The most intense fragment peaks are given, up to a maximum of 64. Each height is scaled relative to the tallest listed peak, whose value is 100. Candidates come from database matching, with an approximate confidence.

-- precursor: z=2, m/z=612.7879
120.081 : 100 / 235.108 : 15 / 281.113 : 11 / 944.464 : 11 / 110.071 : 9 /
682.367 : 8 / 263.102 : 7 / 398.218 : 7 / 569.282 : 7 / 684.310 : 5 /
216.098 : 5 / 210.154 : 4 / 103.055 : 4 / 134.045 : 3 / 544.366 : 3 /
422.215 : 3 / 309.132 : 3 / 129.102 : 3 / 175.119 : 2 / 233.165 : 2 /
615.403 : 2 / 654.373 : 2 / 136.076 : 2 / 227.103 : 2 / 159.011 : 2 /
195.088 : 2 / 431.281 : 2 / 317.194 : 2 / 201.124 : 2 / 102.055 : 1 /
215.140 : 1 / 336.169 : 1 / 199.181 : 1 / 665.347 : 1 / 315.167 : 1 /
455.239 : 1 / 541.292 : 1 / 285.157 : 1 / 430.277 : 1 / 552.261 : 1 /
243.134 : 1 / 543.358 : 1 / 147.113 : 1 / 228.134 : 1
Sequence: FLHGNLFDFD
Confidence: 99%
Next best: none found
Chemical formula: C59H77N13O16; Calculated mass: 1223.5611 Da; Matched intensity: 72%; Bond coverage: 6 of 9; Source protein: Isoleucine--tRNA ligase (ileS, Q45477); Protein positions: 653-662; Precursor neutral mass: 1223.561 Da; Order taken from the database: F1-H3, F7-D8
Assignments:
120.081 : 100 "imm. F" / 235.108 : 15 "unassigned" / 281.113 : 11 "y2" / 944.464 : 11 "b8" / 110.071 : 9 "imm. H" /
682.367 : 8 "b6" / 263.102 : 7 "y2-H2O" / 398.218 : 7 "b3" / 569.282 : 7 "b5" / 684.310 : 5 "unassigned" /
216.098 : 5 "unassigned" / 210.154 : 4 "unassigned" / 103.055 : 4 "unassigned" / 134.045 : 3 "y1" / 544.366 : 3 "unassigned" /
422.215 : 3 "int LHGN" / 309.132 : 3 "int HGN" / 129.102 : 3 "unassigned" / 175.119 : 2 "unassigned" / 233.165 : 2 "a2" /
615.403 : 2 "unassigned" / 654.373 : 2 "a6" / 136.076 : 2 "unassigned" / 227.103 : 2 "unassigned" / 159.011 : 2 "unassigned" /
195.088 : 2 "int HG" / 431.281 : 2 "unassigned" / 317.194 : 2 "unassigned" / 201.124 : 2 "unassigned" / 102.055 : 1 "unassigned" /
215.140 : 1 "unassigned" / 336.169 : 1 "unassigned" / 199.181 : 1 "unassigned" / 665.347 : 1 "unassigned" / 315.167 : 1 "unassigned" /
455.239 : 1 "b4" / 541.292 : 1 "unassigned" / 285.157 : 1 "int GNL" / 430.277 : 1 "unassigned" / 552.261 : 1 "b5-NH3" /
243.134 : 1 "unassigned" / 543.358 : 1 "unassigned" / 147.113 : 1 "unassigned" / 228.134 : 1 "int NL"

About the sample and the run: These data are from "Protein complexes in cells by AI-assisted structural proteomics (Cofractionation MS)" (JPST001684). Sample source (organism): Bacillus subtilis subsp. subtilis str. 168. The sample: strain: 168. For digestion, trypsin was used. Measured on Q Exactive.